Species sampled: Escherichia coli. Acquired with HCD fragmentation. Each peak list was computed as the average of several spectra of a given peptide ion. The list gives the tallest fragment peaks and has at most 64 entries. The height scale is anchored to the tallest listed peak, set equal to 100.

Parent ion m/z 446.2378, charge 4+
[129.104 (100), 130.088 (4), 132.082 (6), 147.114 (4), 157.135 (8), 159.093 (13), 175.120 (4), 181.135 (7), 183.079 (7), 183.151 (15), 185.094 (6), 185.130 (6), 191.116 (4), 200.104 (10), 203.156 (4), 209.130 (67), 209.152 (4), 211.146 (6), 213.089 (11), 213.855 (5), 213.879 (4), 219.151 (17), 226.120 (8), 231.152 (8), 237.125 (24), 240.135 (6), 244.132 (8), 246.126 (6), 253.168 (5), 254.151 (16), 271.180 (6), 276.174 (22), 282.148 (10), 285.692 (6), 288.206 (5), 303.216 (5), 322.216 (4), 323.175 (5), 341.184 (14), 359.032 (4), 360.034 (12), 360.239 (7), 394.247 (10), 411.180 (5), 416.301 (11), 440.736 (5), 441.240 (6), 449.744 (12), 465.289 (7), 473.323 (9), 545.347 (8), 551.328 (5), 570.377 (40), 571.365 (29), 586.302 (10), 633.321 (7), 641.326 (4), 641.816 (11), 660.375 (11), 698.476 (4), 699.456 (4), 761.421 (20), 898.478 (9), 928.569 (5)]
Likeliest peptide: [Carbamidomethyl]-QLIAQSWHTDEIRK
Confidence in the match: 99%
PTMs: carbamidomethylation on the N-terminus; Molecular formula: C78H124N24O24; Calculated monoisotopic mass: 1780.9220 Da; Explained intensity: 37%; Taxon: Escherichia coli
Fragment annotation: 129.104 is y1-H2O, 130.088 is y1-NH3, 147.114 is y1, 159.093 is imm W, 271.180 is a2, 282.148 is b2-NH3, 303.216 is y2, 394.247 is b3-H2O, 411.180 is int SWH, 416.301 is y3, 440.736 is y7-H2O^2, 449.744 is y7^2, 465.289 is b4-H2O, 545.347 is y4, 586.302 is y9^2, 641.326 is y10-H2O^2, 641.816 is y10-NH3^2, 660.375 is y5, 761.421 is y6, 898.478 is y7